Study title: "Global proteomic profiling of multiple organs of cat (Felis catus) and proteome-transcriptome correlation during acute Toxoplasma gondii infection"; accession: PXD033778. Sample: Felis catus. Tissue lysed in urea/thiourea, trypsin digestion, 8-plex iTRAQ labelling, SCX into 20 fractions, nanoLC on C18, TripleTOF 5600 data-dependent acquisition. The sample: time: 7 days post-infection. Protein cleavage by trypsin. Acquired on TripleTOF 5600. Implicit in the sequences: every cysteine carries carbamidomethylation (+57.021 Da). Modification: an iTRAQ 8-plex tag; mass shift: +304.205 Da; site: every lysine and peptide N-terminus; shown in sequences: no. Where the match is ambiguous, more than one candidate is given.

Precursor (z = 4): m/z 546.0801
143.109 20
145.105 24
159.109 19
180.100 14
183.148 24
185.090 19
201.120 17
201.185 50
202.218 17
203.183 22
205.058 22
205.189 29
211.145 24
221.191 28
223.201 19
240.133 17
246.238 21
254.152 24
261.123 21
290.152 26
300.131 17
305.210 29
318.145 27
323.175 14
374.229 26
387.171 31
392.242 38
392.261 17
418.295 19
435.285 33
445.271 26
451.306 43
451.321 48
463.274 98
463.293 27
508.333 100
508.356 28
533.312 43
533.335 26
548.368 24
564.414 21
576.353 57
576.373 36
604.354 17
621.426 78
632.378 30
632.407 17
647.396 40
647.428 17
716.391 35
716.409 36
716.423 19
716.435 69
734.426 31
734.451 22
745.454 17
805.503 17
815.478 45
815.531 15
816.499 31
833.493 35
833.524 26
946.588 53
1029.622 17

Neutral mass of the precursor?
2180.291 Da [(m/z − 1.00728) × 4].

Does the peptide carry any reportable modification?
Modified: yes (oxidation on M8).

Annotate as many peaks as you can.
y(1) = 451.321, y(2) = 508.333, y(3) = 621.426, b(1) = 392.242, b(2) = 463.274, b(3) = 576.373, b(4) = 647.396, b(5) = 734.426, b(6) = 833.493, b(7) = 946.588, b(2)-H2O = 445.271, b(5)-H2O = 716.423, b(6)-H2O = 815.478, b(8)-CH4SO = 1029.622, a(2) = 435.285, a(3) = 548.368, a(6) = 805.503, internal IM(ox)G = 318.145, cleaved tag = 305.210

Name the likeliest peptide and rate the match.
SALASVIM(ox)GLSPILGK
Reliability: 99%

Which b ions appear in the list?
b1, b2, b3, b4, b5, b6 and b7.

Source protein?
Protein phosphatase 2 scaffold subunit Aalpha (PPP2R1A, A0ABI8AHM3), residues 343 to 358.

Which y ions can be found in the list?
y1, y2 and y3.

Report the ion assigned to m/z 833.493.
You are looking at b(6) at m/z 833.493, which corresponds to the first 6 residues (SALASV), charge 1+.